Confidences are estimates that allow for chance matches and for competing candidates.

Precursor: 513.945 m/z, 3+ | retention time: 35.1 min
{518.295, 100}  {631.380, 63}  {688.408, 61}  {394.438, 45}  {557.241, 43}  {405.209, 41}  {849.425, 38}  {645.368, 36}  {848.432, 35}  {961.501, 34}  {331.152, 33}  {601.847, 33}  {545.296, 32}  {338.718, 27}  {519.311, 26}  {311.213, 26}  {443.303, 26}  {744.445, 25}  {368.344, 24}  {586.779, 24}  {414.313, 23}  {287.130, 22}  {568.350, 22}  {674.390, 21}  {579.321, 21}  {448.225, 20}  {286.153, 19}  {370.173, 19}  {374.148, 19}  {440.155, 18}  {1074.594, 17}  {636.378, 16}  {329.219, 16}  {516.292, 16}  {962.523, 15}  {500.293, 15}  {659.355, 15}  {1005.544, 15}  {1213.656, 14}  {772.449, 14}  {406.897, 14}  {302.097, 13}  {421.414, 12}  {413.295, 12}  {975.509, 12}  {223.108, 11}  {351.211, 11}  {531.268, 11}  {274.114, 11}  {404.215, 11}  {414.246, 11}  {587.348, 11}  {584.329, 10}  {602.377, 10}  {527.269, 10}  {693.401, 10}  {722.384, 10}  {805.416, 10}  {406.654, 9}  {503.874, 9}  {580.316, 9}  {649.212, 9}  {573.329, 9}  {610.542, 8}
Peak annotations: 405.209 y3; 518.295 y4; 631.380 y5; 688.408 y6; 848.432 y7; 961.501 y8; 1074.594 y9; 601.847 y10++; 645.368 y11++; 579.321 b5; 286.153 y2-H2O; 287.130 y2-NH3; 448.225 b4-H2O; 674.390 b6-H2O; 223.108 a2; 329.219 int SKL
Top candidate: SYSKLLC[+57.0215]GLLTER (0.99)
PTMs: carbamidomethylation on C7
Elemental formula: C67H114N18O21S
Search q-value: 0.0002
Protein's organism: Ovis aries
Neutral mass: 1538.813 Da

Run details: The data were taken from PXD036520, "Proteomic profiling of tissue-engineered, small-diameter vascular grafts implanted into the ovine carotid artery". The sample was sourced from Ovis aries. Proteomic profiling of biodegradable small-diameter tissue-engineered vascular grafts explanted from the sheep carotid artery after long-term implantation, to find molecular signatures of graft remodelling or failure. Grafts are compared with intact contralateral carotid arteries from the same animals. Proteolysis: trypsin. Spectrometer: timsTOF Pro.